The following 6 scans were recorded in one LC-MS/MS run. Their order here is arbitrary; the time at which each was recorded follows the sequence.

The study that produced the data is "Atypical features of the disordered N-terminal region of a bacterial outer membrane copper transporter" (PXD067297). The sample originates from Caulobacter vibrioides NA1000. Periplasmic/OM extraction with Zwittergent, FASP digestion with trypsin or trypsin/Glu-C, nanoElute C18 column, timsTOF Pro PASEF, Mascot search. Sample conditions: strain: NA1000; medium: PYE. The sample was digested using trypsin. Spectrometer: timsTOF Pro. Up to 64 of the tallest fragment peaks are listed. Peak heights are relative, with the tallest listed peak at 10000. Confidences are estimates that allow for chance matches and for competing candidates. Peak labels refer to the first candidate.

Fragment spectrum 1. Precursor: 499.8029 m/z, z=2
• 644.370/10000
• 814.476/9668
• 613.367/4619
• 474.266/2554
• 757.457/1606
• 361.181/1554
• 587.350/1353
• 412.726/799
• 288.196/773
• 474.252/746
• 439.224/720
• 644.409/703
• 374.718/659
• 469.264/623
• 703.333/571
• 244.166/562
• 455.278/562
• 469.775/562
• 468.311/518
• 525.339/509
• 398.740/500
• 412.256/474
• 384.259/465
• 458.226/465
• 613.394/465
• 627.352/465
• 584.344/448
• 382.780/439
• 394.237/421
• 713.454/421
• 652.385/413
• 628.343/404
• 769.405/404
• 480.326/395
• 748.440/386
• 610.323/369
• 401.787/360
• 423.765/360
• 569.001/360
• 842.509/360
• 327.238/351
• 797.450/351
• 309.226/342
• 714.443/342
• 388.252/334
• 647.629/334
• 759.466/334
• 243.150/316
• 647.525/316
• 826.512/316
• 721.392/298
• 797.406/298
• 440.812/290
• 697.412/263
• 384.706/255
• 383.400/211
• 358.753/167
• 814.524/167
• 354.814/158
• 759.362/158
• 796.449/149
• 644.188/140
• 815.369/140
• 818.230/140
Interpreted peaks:
- 361.181: y3 +ADR
- 474.266: y4 +L
- 587.350: y5 +L
- 644.370: y6 +G
- 757.457: y7 +I
- 814.476: y8 +G
- 412.256: b5
- 525.339: b6 +L
- 797.450: y8-NH3
- 398.740: y8-H2O^2
- 455.278: y9-H2O^2
- 384.259: a5
Candidate: ALGIGLLADR
Probability correct: 99%
Lower-ranked matches: none in contention
Elution time: 41.9 minutes

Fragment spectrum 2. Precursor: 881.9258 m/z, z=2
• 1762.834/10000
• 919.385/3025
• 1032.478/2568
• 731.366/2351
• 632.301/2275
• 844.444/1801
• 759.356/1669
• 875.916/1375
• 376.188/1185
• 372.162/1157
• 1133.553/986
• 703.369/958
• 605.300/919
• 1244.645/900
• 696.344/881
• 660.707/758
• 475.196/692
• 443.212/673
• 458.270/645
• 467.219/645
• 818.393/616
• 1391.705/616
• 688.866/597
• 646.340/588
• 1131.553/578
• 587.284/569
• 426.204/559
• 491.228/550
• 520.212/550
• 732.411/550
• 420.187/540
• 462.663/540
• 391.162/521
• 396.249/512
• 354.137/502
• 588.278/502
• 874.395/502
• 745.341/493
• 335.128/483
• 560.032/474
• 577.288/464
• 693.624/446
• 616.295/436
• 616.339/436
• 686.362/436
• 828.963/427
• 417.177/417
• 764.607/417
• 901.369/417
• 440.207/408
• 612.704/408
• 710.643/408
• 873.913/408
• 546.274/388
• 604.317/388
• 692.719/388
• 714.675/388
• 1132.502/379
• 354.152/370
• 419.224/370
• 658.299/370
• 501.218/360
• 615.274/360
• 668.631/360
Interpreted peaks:
- 443.212: y3 +MHR
- 658.299: y5 +NT
- 759.356: y6 +T
- 919.385: y7 +C[Carbamidomethyl]
- 1032.478: y8 +L
- 1131.553: y9 +V
- 1244.645: y10 +L
- 1391.705: y11 +F
- 696.344: y11^2
- 632.301: b7
- 731.366: b8 +V
- 844.444: b9 +L
- 901.369: y7-H2O
- 745.341: y12-NH3^2
- 354.137: b5-H2O
- 501.218: b6-H2O
- 1762.834: parent
- 376.188: DFL internal
- 391.162: GADF internal
Candidate: AGGADFLVLC[Carbamidomethyl]TNTMHR
Probability correct: 99%
Lower-ranked matches: none in contention
Elution time: 38.4 minutes

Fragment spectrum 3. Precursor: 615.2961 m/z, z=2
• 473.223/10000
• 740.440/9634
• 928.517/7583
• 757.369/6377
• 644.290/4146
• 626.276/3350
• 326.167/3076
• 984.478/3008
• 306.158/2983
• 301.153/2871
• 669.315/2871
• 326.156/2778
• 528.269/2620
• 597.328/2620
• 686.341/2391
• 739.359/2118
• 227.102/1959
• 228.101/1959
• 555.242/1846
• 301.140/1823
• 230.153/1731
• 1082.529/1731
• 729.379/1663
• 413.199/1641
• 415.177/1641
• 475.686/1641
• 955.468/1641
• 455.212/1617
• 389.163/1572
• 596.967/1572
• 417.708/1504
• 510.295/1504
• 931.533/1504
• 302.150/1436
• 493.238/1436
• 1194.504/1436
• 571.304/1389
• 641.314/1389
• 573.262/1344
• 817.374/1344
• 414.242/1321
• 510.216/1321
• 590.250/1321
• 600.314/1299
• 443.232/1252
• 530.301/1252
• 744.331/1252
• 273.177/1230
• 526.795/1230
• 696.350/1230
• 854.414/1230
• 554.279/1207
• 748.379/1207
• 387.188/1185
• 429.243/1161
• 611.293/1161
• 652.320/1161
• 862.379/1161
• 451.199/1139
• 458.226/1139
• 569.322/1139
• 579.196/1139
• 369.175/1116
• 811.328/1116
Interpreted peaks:
- 473.223: y4
- 301.153: b4
- 414.242: b5 +L
- 644.290: b7 +DD
- 757.369: b8 +L
- 854.414: b9 +P
- 1082.529: b11 +EV
- 455.212: y4-H2O
- 626.276: b7-H2O
- 739.359: b8-H2O
- 729.379: a8
Candidate: SAAALDDLPEVE
Probability correct: 99%
Lower-ranked matches: none in contention
Elution time: 39.0 minutes

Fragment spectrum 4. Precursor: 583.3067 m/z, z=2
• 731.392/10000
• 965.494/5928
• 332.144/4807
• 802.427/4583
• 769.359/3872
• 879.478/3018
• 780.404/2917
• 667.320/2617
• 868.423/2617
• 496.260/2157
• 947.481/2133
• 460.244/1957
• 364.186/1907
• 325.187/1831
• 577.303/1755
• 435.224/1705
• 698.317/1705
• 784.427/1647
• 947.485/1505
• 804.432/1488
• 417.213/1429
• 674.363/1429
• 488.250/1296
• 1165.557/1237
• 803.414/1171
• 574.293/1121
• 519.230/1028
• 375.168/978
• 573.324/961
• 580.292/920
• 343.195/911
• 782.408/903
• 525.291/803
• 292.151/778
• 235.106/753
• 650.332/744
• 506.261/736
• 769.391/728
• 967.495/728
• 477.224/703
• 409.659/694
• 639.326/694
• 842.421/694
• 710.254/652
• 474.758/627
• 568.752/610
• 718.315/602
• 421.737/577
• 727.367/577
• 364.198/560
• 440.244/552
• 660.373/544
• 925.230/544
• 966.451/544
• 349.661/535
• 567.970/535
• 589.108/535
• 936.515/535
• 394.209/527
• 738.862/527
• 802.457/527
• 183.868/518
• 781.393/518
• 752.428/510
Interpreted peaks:
- 332.144: y3 +PSE
- 460.244: y4 +K
- 573.324: y5 +I
- 674.363: y6 +T
- 731.392: y7 +G
- 802.427: y8 +A
- 965.494: y9 +Y
- 364.186: b3 +SLY
- 435.224: b4 +A
- 784.427: y8-H2O
- 947.485: y9-H2O
- 417.213: b4-H2O
- 235.106: YA internal
- 343.195: AGTI internal
Candidate: SLYAGTIKPSE
Probability correct: 99%
Lower-ranked matches: none in contention
Elution time: 25.0 minutes

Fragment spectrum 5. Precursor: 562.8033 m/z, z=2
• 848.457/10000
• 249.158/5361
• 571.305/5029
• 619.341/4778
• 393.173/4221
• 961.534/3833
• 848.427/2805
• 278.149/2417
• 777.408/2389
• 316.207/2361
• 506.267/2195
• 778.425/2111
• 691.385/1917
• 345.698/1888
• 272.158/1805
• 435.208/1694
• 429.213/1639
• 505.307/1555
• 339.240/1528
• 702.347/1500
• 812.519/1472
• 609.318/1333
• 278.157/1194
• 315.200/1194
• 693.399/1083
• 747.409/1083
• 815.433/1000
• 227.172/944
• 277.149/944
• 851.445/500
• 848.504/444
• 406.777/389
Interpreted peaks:
- 278.157: y2 +MK
- 393.173: y3 +D
- 345.698: y6^2 +ALI
- 777.408: y7 +S
- 848.457: y8 +A
- 961.534: y9 +L
- 506.267: b5
- 619.341: b6 +L
- 249.158: a2
- 272.158: LAS internal
Candidate: YLASALIDMK
Probability correct: 99%
Lower-ranked matches: none in contention
Elution time: 40.5 minutes

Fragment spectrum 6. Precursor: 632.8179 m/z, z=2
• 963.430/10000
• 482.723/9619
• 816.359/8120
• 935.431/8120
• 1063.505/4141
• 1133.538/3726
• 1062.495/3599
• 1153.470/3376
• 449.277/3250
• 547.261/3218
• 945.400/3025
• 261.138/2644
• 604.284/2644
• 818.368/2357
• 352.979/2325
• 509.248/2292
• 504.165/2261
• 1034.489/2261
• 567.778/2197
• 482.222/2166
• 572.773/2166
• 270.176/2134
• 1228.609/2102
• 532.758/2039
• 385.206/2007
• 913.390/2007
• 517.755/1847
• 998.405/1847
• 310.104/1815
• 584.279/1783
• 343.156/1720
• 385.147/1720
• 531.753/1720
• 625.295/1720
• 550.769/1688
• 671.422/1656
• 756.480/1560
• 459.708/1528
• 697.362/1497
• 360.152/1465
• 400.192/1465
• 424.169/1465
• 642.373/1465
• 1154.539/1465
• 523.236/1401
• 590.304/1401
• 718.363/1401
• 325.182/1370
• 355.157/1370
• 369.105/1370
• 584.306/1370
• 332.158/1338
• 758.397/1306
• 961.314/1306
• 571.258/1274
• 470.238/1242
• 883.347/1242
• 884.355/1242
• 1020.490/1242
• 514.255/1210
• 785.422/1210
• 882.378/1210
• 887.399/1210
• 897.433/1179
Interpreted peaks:
- 449.277: y4
- 400.192: b3 +RQD
- 547.261: b4 +F
- 604.284: b5 +G
- 816.359: b7 +PD
- 963.430: b8 +F
- 482.222: b8^2
- 1062.495: b9 +V
- 531.753: b9^2
- 1133.538: b10 +A
- 523.236: b9-NH3^2
- 935.431: a8
- 360.152: PDF internal
- 1063.505: b9 13C
Candidate: RQDFGPDFVAL
Probability correct: 99%
Lower-ranked matches: none in contention
Elution time: 46.5 minutes